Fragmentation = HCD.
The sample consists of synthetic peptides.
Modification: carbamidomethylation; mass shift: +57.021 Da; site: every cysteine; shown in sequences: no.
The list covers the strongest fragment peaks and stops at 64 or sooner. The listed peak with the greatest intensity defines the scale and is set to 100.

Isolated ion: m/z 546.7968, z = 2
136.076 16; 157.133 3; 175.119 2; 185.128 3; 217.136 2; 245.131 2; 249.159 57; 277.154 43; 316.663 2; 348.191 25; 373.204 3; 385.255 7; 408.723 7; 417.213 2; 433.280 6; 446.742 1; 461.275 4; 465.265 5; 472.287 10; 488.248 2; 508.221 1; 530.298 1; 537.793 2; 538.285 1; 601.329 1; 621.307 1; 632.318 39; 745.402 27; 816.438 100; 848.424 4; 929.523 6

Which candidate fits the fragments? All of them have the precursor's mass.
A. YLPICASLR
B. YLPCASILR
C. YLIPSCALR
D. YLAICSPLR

Answer: D
Matches among the b and y ions: 6 for A, 6 for B, 6 for C and 15 for D.

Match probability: 99%
Ions assigned:
y7 816.44
a2 249.16
b2 277.15
y5 632.32
y6 745.40
b3 348.19
imm Y 136.08
y4 472.29
y3 385.26
y7++ 408.72
a4 433.28
y8 929.52
y8++ 465.27
b4 461.28
internal LA-CO 157.13
internal LA 185.13
y6++ 373.20
y1 175.12
y5++ 316.66
precursor-H2O++ 537.79
b5 621.31
precursor-NH3++ 538.29